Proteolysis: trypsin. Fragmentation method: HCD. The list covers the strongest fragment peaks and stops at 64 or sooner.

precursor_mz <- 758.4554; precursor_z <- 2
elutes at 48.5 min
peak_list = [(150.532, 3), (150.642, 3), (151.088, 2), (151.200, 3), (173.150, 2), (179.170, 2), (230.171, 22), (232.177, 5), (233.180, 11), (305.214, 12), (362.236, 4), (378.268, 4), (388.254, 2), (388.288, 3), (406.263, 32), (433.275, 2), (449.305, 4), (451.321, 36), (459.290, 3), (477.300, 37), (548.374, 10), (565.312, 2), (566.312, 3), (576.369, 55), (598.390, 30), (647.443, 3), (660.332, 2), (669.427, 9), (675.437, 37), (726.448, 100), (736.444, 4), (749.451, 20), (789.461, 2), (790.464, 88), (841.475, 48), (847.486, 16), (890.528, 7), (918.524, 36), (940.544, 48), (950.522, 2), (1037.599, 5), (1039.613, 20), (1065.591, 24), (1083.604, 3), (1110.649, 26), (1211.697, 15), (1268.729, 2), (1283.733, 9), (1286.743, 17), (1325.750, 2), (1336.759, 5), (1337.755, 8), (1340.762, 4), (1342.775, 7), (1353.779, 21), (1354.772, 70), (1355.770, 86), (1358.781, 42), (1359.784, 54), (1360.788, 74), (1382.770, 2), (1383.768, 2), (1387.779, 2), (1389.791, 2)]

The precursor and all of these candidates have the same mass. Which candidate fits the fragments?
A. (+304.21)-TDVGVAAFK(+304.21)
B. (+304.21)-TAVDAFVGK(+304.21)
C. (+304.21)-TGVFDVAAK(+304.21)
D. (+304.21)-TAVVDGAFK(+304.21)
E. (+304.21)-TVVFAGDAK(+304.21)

Candidate D: (+304.21)-TAVVDGAFK(+304.21). The number of matched b and y ions is 8 for A, 8 for B, 4 for C, 16 for D and 4 for E.

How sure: firm
Fragment annotation: y4 = 726.448 | b5 = 790.464 | b3 = 576.369 | y5 = 841.475 | y6 = 940.544 | b4 = 675.437 | b2 = 477.300 | y1 = 451.321 | b7 = 918.524 | b1 = 406.263 | y2 = 598.390 | y8 = 1110.649 | b8 = 1065.591 | y7 = 1039.613 | parent-H2O++ = 749.451 | b6 = 847.486 | tag ion = 305.214 | a3 = 548.374 | y3 = 669.427 | a7 = 890.528 | a8 = 1037.599 | a1 = 378.268 | a2 = 449.305 | b2-H2O = 459.290 | a4 = 647.443